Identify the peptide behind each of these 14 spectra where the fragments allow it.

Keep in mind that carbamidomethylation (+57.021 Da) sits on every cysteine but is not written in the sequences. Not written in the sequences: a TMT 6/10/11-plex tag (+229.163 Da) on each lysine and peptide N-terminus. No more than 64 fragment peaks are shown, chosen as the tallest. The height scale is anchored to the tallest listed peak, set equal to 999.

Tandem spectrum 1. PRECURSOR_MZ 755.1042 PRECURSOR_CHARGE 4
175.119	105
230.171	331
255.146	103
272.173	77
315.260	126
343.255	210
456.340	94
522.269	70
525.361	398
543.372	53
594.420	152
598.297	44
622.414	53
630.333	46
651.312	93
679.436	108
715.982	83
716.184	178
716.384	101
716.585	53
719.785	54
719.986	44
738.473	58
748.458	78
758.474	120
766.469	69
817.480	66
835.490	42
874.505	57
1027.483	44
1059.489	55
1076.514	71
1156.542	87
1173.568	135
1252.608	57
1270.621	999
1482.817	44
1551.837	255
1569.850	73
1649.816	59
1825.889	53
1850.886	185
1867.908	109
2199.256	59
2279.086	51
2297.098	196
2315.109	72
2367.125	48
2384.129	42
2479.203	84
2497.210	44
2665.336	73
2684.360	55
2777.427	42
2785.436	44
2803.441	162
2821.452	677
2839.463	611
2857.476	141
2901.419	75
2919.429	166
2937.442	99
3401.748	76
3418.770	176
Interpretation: IIS(ph)PGSSTPSSTRS(ph)PPPGRDESYPR
How sure: 75%
Other contenders: IISPGS(ph)STPSSTRS(ph)PPPGRDESYPR (5%); IISPGSST(ph)PSSTRS(ph)PPPGRDESYPR (5%)
The peaks do not settle the modification site.
Protein match: Regulation of nuclear pre-mRNA domain-containing protein 2 (RPRD2, Q5VT52)
Organism: Homo sapiens
Annotation, taking the likeliest candidate: 175.119 [y1], 230.171 [tag ion], 255.146 [y2-NH3], 272.173 [y2], 315.260 [a1], 343.255 [b1], 456.340 [b2], 522.269 [y4], 525.361 [b3-H3PO4], 622.414 [b4-H3PO4], 651.312 [y5], 679.436 [b5-H3PO4], 766.469 [b6-H3PO4], 1059.489 [y9-NH3], 1076.514 [y9], 1156.542 [y10-NH3], 1173.568 [y10], 1252.608 [y11-H2O], 1270.621 [y11], 1482.817 [b13-H3PO4], 1649.816 [b14-H3PO4], 1867.908 [y17-H3PO4], 2297.098 [y22-H3PO4]

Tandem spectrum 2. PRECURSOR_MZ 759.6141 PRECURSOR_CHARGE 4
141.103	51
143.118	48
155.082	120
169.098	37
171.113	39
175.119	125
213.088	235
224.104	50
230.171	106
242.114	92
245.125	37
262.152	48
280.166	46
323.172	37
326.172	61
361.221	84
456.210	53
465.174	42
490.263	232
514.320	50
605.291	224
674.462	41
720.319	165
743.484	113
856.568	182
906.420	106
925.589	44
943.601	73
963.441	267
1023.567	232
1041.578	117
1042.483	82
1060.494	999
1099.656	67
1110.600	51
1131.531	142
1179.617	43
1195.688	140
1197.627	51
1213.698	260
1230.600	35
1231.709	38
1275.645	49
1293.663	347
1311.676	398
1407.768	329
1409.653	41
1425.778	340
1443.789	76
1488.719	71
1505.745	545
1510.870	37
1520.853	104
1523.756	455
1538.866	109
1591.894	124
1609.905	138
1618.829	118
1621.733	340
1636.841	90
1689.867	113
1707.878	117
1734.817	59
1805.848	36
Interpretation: SKS(ph)ISS(ph)SNPDLAVAPGSVDDEVSR
How sure: 70%
Other contenders: SKS(ph)ISSS(ph)NPDLAVAPGSVDDEVSR (20%)
The peaks do not settle the modification site.
Protein match: Dedicator of cytokinesis protein 6 (DOCK6, Q96HP0)
Organism: Homo sapiens
Annotation, taking the likeliest candidate: 141.103 [int. AP-CO], 143.118 [int. AV-CO], 155.082 [int. PG], 169.098 [int. AP], 171.113 [int. AV], 175.119 [y1], 213.088 [int. PD], 224.104 [int. PGS-H2O], 230.171 [tag ion], 242.114 [int. PGS], 245.125 [y2-NH3], 262.152 [y2], 326.172 [int. PDL], 361.221 [y3], 456.210 [int. PGSVD], 490.263 [y4], 605.291 [y5], 674.462 [b2], 720.319 [y6], 743.484 [b3-H3PO4], 856.568 [b4-H3PO4], 906.420 [y8], 943.601 [b5-H3PO4], 963.441 [y9], 1023.567 [b5-H2O], 1041.578 [b5], 1042.483 [y10-H2O], 1060.494 [y10], 1110.600 [b6-H3PO4], 1131.531 [y11], 1197.627 [b7-H3PO4], 1230.600 [y12], 1311.676 [b8-H3PO4], 1409.653 [b8], 1523.756 [b10-H3PO4], 1621.733 [b10], 1636.841 [b11-H3PO4], 1707.878 [b12-H3PO4], 1734.817 [b11], 1805.848 [b12]

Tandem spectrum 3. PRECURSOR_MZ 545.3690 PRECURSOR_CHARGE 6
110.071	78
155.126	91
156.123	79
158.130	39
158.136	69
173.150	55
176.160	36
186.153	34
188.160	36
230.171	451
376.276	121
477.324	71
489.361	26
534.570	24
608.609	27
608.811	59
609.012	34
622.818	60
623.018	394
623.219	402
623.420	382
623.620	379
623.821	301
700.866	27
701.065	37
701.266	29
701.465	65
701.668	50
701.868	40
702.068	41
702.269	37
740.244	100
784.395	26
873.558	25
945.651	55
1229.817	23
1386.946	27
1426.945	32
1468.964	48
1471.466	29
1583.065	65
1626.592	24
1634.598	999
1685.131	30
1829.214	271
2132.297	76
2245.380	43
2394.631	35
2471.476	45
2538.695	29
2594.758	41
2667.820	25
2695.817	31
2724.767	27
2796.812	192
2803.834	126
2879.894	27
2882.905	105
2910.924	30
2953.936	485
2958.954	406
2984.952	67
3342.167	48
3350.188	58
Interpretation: AGGTKPKKPVGAAKKPK
How sure: 90%
Other contenders: none
Modified residues: only the fixed ones
Error: -0.2 ppm
Protein match: Histone H1.2 (H1-2, P16403)
Organism: Homo sapiens
Annotation: 230.171 [tag ion], 376.276 [y1], 873.558 [b5], 1386.946 [y7], 1583.065 [y9], 1685.131 [b8], 2394.631 [y12]

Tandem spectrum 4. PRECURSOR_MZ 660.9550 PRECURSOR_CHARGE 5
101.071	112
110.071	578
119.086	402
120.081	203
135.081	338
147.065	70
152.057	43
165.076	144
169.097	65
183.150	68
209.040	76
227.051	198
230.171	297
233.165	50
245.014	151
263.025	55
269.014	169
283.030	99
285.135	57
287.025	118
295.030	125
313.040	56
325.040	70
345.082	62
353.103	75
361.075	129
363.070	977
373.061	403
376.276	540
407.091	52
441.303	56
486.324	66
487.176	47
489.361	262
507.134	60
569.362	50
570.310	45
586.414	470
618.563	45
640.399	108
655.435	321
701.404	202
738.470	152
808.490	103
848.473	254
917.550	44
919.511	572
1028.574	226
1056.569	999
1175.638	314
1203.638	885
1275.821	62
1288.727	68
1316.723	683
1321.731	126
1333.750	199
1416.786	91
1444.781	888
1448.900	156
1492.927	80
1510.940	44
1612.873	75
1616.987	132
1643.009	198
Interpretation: QTELFAHFIQPAAQKTPT(ph)S(ph)PLK
How sure: 55%
Other contenders: QTELFAHFIQPAAQKT(ph)PTS(ph)PLK (45%)
The peaks do not settle the modification site.
Protein match: SWI/SNF-related matrix-associated actin-dependent regulator of chromatin subfamily A member 5 (SMARCA5, O60264)
Organism: Homo sapiens
Annotation, taking the likeliest candidate: 101.071 [Imm-Q], 110.071 [Imm-H], 120.081 [Imm-F], 169.097 [int. PA], 230.171 [tag ion], 285.135 [int. HF], 376.276 [y1], 486.324 [int. QK], 489.361 [y2], 570.310 [b3-H2O], 586.414 [y3], 655.435 [y4-H3PO4], 701.404 [b4], 848.473 [b5], 919.511 [b6], 1028.574 [a7], 1056.569 [b7], 1175.638 [a8], 1203.638 [b8], 1288.727 [a9], 1316.723 [b9], 1416.786 [a10], 1444.781 [b10], 1612.873 [b12]

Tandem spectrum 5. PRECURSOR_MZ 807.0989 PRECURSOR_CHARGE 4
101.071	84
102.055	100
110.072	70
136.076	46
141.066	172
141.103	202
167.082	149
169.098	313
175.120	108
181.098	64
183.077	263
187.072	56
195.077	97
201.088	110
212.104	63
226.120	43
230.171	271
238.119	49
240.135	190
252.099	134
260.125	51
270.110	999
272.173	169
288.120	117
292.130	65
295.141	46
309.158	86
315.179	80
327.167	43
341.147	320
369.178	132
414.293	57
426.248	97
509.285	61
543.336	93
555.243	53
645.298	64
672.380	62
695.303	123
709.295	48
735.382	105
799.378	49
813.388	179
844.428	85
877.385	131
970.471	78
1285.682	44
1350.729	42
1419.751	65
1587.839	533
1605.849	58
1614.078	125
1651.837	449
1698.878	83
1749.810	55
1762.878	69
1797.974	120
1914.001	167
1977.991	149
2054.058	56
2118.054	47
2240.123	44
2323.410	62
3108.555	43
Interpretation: ALEEGDGS(ph)VSGSS(ph)PRSDISQPASQDGM(ox)R
How sure: 20%
Other contenders: ALEEGDGS(ph)VSGSSPRS(ph)DISQPASQDGM(ox)R (10%); ALEEGDGSVSGSS(ph)PRS(ph)DISQPASQDGM(ox)R (10%); ALEEGDGS(ph)VS(ph)GSSPRSDISQPASQDGM(ox)R (5%)
The peaks do not settle the modification site.
Annotation, taking the likeliest candidate: 101.071 [Imm-Q], 102.055 [Imm-E], 175.120 [y1], 230.171 [tag ion], 315.179 [y3-CH4SO], 414.293 [b2], 543.336 [b3], 645.298 [y6-CH4SO], 672.380 [b4], 695.303 [y13-H2O 2+], 709.295 [y6], 813.388 [y8-CH4SO], 844.428 [b6], 877.385 [y8], 970.471 [b8-H3PO4]

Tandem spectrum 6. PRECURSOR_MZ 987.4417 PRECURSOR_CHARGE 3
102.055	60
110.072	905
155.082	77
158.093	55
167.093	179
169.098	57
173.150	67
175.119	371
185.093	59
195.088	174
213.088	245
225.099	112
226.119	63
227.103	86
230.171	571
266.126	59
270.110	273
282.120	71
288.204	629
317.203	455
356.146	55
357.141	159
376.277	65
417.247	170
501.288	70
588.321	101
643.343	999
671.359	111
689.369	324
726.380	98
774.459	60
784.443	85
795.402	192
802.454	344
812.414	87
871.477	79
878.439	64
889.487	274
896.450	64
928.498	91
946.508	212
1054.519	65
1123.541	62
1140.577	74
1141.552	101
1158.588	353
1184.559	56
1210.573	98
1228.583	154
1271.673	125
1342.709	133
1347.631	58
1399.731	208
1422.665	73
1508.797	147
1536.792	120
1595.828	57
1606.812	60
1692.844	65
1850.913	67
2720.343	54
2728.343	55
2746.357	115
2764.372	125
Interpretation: SPSSTLSGPDLAGHSSSATS(ph)T(ph)PEELR
How sure: 35%
Other contenders: SPSSTLSGPDLAGHSS(ph)SATST(ph)PEELR (25%); SPSSTLSGPDLAGHSSS(ph)ATST(ph)PEELR (20%); SPSSTLSGPDLAGHSSSAT(ph)ST(ph)PEELR (10%)
The peaks do not settle the modification site.
Protein match: Proline-rich protein 36 (PRR36, Q9H6K5)
Organism: Homo sapiens
Annotation, taking the likeliest candidate: 102.055 [Imm-E], 110.072 [Imm-H], 155.082 [int. GP], 158.093 [y1-NH3], 167.093 [int. GH-CO], 175.119 [y1], 185.093 [int. PS], 195.088 [int. GH], 213.088 [int. PD], 225.099 [int. HS], 227.103 [int. PE], 230.171 [tag ion], 266.126 [int. AGH], 270.110 [int. GPD], 282.120 [int. GHS], 288.204 [y2], 317.203 [b1], 356.146 [int. PEE], 357.141 [int. SGPD], 417.247 [y3], 501.288 [b3], 588.321 [b4], 643.343 [y5], 671.359 [b5-H2O], 689.369 [b5], 726.380 [y6-H3PO4], 774.459 [a6], 784.443 [b6-H2O], 802.454 [b6], 812.414 [b15 2+], 871.477 [b7-H2O], 889.487 [b7], 928.498 [b8-H2O], 946.508 [b8], 1140.577 [b10-H2O], 1158.588 [b10], 1271.673 [b11], 1342.709 [b12], 1399.731 [b13], 1508.797 [a14], 1536.792 [b14], 1692.844 [b16-H2O], 1850.913 [b18-H2O]

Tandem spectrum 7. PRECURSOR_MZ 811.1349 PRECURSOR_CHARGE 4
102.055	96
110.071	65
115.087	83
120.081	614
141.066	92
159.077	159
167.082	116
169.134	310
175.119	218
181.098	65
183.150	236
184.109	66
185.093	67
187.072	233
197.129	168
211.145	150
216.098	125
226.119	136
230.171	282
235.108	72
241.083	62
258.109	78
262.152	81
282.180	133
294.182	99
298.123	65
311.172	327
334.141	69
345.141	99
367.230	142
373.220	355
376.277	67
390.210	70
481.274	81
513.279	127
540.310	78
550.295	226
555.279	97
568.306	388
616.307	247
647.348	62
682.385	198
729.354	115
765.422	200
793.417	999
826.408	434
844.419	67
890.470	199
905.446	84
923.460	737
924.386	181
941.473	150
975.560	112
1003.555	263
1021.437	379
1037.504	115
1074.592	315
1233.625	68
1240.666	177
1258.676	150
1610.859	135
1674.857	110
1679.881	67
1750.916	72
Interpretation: HGGSPQPLATT(ph)PLSQEPVNPPSEAS(ph)PTR
How sure: 65%
Other contenders: HGGSPQPLATTPLS(ph)QEPVNPPSEAS(ph)PTR (15%); HGGSPQPLAT(ph)TPLSQEPVNPPSEAS(ph)PTR (15%)
The peaks do not settle the modification site.
Protein match: Serine/arginine repetitive matrix protein 2 (SRRM2, Q9UQ35)
Organism: Homo sapiens
Annotation, taking the likeliest candidate: 102.055 [Imm-E], 110.071 [Imm-H], 167.082 [int. SP-H2O], 169.134 [int. PV-CO], 175.119 [y1], 183.150 [int. PL-CO], 185.093 [int. SP], 197.129 [int. PV], 211.145 [int. PL], 216.098 [int. SQ], 226.119 [int. PQ], 230.171 [tag ion], 258.109 [int. QE], 282.180 [int. PLA], 311.172 [int. PVN], 345.141 [int. SQE], 367.230 [b1], 373.220 [y3], 481.274 [b3], 513.279 [y5-H3PO4], 540.310 [a4], 550.295 [b4-H2O], 555.279 [int. PLSQE], 568.306 [b4], 647.348 [b5-H2O], 729.354 [y7-H3PO4], 765.422 [a6], 793.417 [b6], 826.408 [y8-H3PO4], 890.470 [b7], 923.460 [y9-H3PO4], 924.386 [y8], 975.560 [a8], 1003.555 [b8], 1021.437 [y9], 1037.504 [y10-H3PO4], 1074.592 [b9], 1233.625 [y12-H3PO4], 1258.676 [b11-H3PO4]

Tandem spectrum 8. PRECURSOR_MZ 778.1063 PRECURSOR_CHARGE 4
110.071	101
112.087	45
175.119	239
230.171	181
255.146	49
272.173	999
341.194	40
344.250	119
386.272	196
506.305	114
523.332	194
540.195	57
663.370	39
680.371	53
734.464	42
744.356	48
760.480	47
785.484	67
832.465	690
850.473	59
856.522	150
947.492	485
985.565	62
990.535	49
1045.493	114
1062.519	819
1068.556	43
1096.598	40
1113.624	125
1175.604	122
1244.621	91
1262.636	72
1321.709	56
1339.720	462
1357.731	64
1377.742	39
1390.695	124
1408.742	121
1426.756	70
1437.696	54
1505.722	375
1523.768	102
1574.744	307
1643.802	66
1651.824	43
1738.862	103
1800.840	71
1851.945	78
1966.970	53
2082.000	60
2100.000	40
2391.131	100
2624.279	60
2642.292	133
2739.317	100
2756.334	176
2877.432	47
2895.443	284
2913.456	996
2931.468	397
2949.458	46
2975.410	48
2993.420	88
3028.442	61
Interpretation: RHPPDDDLSQDS(ph)PEQEASKS(ph)PR
How sure: 90%
Other contenders: none
Modified residues: phosphorylation on S12 and phosphorylation on S20
Error: +0.1 ppm
Protein match: Forkhead box protein J2 (FOXJ2, Q9P0K8)
Organism: Homo sapiens
Annotation: 110.071 [Imm-H], 112.087 [Imm-R-NH3], 175.119 [y1], 230.171 [tag ion], 255.146 [y2-NH3], 272.173 [y2], 341.194 [y3-H3PO4], 386.272 [b1], 506.305 [b2-NH3], 523.332 [b2], 540.195 [int. PPDDD], 744.356 [b11-H2O 2+], 785.484 [y5-H3PO4], 832.465 [b5], 856.522 [y6-H3PO4], 947.492 [b6], 985.565 [y7-H3PO4], 1045.493 [b7-NH3], 1062.519 [b7], 1113.624 [y8-H3PO4], 1175.604 [b8], 1244.621 [b9-H2O], 1262.636 [b9], 1339.720 [y10-H3PO4], 1390.695 [b10], 1437.696 [y10], 1505.722 [b11], 1574.744 [b12-H3PO4], 1800.840 [b14-H3PO4]

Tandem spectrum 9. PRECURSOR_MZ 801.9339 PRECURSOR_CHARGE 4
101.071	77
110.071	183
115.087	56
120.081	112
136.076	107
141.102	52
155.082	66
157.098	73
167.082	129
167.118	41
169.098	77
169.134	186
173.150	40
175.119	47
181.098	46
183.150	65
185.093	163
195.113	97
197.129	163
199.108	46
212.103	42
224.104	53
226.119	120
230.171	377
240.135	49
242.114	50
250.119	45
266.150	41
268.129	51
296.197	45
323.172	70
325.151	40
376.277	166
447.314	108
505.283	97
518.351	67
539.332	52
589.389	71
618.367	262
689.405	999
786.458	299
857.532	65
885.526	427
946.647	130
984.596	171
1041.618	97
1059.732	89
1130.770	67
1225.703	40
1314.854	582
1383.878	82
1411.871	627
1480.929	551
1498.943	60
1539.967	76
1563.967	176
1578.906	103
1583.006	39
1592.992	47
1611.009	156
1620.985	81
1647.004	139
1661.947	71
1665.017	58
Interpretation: TSSLAPVVGTTTTT(ph)PS(ph)PSAIKAAAK
How sure: 60%
Other contenders: TSSLAPVVGTT(ph)TTTPS(ph)PSAIKAAAK (15%); TSSLAPVVGT(ph)TTTTPS(ph)PSAIKAAAK (10%); TSSLAPVVGTTTT(ph)TPS(ph)PSAIKAAAK (5%)
The peaks do not settle the modification site.
Protein match: Proline-rich protein PRCC (PRCC, Q92733)
Organism: Homo sapiens
Annotation, taking the likeliest candidate: 141.102 [int. AP-CO], 157.098 [int. VG], 167.082 [int. PS-H2O], 169.098 [int. AP], 169.134 [int. PV-CO], 185.093 [int. PS], 197.129 [int. PV], 230.171 [tag ion], 296.197 [int. PVV], 376.277 [y1], 447.314 [y2], 505.283 [b3], 518.351 [y3], 589.389 [y4], 618.367 [b4], 689.405 [b5], 786.458 [b6], 857.532 [a7], 885.526 [b7], 946.647 [y5], 984.596 [b8], 1041.618 [b9], 1059.732 [y6], 1130.770 [y7], 1225.703 [b11-H2O], 1314.854 [y9], 1383.878 [y10-H3PO4], 1480.929 [y11-H3PO4], 1578.906 [y11], 1661.947 [y12-H3PO4]

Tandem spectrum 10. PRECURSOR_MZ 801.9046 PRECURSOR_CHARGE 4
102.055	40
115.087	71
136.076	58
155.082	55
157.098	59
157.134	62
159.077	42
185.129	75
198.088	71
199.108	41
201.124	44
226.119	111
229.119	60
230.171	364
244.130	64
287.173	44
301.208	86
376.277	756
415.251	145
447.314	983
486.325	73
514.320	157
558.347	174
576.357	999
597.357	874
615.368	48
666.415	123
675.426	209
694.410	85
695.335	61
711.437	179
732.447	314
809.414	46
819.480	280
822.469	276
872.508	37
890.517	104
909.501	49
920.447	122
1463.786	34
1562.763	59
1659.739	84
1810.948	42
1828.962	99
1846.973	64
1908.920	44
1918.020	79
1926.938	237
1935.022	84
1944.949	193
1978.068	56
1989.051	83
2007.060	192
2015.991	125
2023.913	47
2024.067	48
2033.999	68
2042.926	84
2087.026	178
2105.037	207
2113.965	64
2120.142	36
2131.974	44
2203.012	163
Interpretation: ANVT(ph)PQSSS(ph)ELRPTTTAALASGVEAK
How sure: 40%
Other contenders: ANVT(ph)PQSS(ph)SELRPTTTAALASGVEAK (30%); ANVT(ph)PQSSSELRPTTT(ph)AALASGVEAK (10%); ANVT(ph)PQSSSELRPTT(ph)TAALASGVEAK (10%)
The peaks do not settle the modification site.
Protein match: 1-phosphatidylinositol 4,5-bisphosphate phosphodiesterase beta-4 (PLCB4, Q15147)
Organism: Homo sapiens
Annotation, taking the likeliest candidate: 102.055 [Imm-E], 157.098 [int. GV], 157.134 [int. AL-CO], 159.077 [int. AS], 185.129 [int. AL], 199.108 [int. PT], 201.124 [int. VE-CO], 226.119 [int. PQ], 229.119 [int. VE], 230.171 [tag ion], 244.130 [int. TAA], 301.208 [b1], 376.277 [y1], 415.251 [b2], 447.314 [y2], 486.325 [a3], 514.320 [b3], 558.347 [y3-H2O], 576.357 [y3], 597.357 [b4-H3PO4], 675.426 [y4], 694.410 [b5-H3PO4], 695.335 [b4], 732.447 [y5], 819.480 [y6], 822.469 [b6-H3PO4], 872.508 [y7-H2O], 890.517 [y7], 909.501 [b7-H3PO4], 920.447 [b6], 1659.739 [b12], 2042.926 [b16-NH3], 2113.965 [b17-NH3]

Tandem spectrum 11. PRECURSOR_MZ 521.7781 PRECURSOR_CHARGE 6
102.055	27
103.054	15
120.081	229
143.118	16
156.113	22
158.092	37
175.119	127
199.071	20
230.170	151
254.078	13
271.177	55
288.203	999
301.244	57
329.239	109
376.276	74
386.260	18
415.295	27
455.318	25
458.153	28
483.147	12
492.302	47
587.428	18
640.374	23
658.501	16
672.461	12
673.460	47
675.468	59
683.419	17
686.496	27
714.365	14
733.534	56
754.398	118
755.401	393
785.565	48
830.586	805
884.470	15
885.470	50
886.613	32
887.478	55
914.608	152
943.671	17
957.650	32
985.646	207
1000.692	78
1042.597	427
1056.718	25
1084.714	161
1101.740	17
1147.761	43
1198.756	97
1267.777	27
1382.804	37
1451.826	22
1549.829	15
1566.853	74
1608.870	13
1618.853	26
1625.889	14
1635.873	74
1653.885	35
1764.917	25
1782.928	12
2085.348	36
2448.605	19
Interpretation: KVVEAVNS(ph)DS(ph)DSEFGIPKK
How sure: 55%
Other contenders: KVVEAVNS(ph)DSDS(ph)EFGIPKK (35%); KVVEAVNSDS(ph)DS(ph)EFGIPKK (10%)
The peaks do not settle the modification site.
Protein match: DNA topoisomerase 2-beta (TOP2B, Q02880)
Organism: Homo sapiens
Annotation, taking the likeliest candidate: 102.055 [Imm-E], 120.081 [Imm-F], 230.170 [tag ion], 376.276 [y1], 587.428 [b1], 658.501 [a2], 686.496 [b2], 733.534 [y2], 785.565 [b3], 830.586 [y3], 886.613 [a4], 914.608 [b4], 943.671 [y4], 957.650 [a5], 985.646 [b5], 1000.692 [y5], 1056.718 [a6], 1084.714 [b6], 1147.761 [y6], 1198.756 [b7], 1267.777 [b8-H3PO4], 1382.804 [b9-H3PO4]

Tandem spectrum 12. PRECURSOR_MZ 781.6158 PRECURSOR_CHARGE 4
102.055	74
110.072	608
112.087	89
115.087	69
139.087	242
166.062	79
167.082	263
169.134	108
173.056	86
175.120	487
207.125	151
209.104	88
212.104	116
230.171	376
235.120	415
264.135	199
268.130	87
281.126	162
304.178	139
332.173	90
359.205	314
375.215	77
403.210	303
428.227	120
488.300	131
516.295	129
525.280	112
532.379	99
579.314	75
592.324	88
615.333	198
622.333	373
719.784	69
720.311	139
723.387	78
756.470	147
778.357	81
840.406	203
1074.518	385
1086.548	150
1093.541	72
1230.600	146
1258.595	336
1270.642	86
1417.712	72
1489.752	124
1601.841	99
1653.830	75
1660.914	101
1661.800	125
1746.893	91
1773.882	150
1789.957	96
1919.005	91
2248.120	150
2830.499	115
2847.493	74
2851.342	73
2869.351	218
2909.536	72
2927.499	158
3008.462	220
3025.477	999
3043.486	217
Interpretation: GS(ph)YGSDAEEEEYRQQLSEHSKR
How sure: 45%
Other contenders: GSYGS(ph)DAEEEEYRQQLSEHSKR (40%)
The peaks do not settle the modification site.
Protein match: Tight junction protein 2 (TJP2, Q9UDY2)
Organism: Homo sapiens
Annotation, taking the likeliest candidate: 102.055 [Imm-E], 110.072 [Imm-H], 112.087 [Imm-R-NH3], 175.120 [y1], 230.171 [tag ion], 532.379 [y2], 756.470 [y4], 778.357 [b6-H3PO4], 1660.914 [y11], 1789.957 [y12], 1919.005 [y13], 2248.120 [y16], 2851.342 [b21-H3PO4]

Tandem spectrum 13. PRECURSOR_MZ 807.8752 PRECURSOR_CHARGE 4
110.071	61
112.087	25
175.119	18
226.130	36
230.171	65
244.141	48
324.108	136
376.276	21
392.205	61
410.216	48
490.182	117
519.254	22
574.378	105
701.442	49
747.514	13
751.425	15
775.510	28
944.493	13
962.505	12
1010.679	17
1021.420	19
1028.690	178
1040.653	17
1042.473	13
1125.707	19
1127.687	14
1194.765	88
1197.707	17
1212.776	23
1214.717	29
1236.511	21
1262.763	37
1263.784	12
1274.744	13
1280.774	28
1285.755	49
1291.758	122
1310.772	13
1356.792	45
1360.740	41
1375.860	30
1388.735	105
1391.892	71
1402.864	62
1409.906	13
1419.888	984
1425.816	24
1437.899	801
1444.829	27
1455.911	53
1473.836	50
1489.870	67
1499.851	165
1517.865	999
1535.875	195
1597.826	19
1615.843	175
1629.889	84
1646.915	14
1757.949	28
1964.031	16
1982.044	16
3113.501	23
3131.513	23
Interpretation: TKSPPASSAASADQHSQS(ph)GSSSDNTER
How sure: 30%
Other contenders: TKSPPASSAASADQHSQSGS(ph)SSDNTER (20%); TKSPPASSAASADQHSQSGSS(ph)SDNTER (15%); TKSPPASSAASADQHSQSGSSS(ph)DNTER (15%)
The peaks do not settle the modification site.
Protein match: YY1-associated factor 2 (YAF2, Q8IY57)
Organism: Homo sapiens
Annotation, taking the likeliest candidate: 110.071 [Imm-H], 112.087 [Imm-R-NH3], 175.119 [y1], 230.171 [tag ion], 519.254 [y4], 747.514 [a3], 775.510 [b3], 1021.420 [y10-H3PO4], 1040.653 [b6], 1127.687 [b7], 1214.717 [b8], 1236.511 [y12-H3PO4], 1285.755 [b9], 1356.792 [b10], 1425.816 [b11-H2O], 1629.889 [b13], 1757.949 [b14], 1964.031 [b16-H2O], 1982.044 [b16]

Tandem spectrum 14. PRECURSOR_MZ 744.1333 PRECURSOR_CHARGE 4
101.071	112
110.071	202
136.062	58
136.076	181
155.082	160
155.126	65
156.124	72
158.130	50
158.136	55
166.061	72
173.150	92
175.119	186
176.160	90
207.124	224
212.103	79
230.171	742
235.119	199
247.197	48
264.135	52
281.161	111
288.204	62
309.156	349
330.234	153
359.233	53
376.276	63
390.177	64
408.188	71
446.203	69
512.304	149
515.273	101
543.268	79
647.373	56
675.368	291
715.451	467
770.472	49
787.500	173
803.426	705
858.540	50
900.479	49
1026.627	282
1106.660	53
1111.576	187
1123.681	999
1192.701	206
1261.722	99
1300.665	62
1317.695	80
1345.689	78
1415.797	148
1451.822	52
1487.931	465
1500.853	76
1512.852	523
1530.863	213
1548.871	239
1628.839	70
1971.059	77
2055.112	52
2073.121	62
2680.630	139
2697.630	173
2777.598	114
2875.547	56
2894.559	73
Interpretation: QPGYQPPNPHPGPSS(ph)PPAAPASKR
How sure: 90%
Other contenders: QPGYQPPNPHPGPS(ph)SPPAAPASKR (5%)
The peaks do not settle the modification site.
Modified residues: phosphorylation on S15
Error: -0.8 ppm
Protein match: Ribonuclease P protein subunit p25 (RPP25, Q9BUL9)
Organism: Homo sapiens
Annotation, taking the likeliest candidate: 101.071 [Imm-Q], 110.071 [Imm-H], 136.076 [Imm-Y], 155.082 [int. PG], 175.119 [y1], 207.124 [int. PH-CO], 212.103 [int. PN], 230.171 [tag ion], 235.119 [int. PH], 309.156 [int. PPN], 330.234 [a1], 446.203 [int. PGYQ], 512.304 [b3], 543.268 [int. PPNPH], 647.373 [a4], 675.368 [b4], 770.472 [y5-NH3], 787.500 [y5], 803.426 [b5], 858.540 [y6], 900.479 [b6], 1026.627 [y8], 1106.660 [y9-NH3], 1111.576 [b8], 1123.681 [y9], 1192.701 [y10-H3PO4], 1317.695 [a10], 1345.689 [b10], 1530.863 [y14-H3PO4], 1628.839 [y14], 2073.121 [y19-H3PO4]

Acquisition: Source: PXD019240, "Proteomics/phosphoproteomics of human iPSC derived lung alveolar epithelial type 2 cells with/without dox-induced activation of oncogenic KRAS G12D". This sample is of Homo sapiens origin. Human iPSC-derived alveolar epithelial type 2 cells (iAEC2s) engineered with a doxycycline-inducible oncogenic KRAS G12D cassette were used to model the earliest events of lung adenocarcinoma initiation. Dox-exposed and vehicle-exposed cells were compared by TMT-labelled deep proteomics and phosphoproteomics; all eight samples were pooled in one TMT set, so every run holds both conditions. Digested with trypsin. Mass spectrometer: Q Exactive HF-X. Peaks come from MaxQuant's processed lists, in which most multiply charged fragments are given as 1+.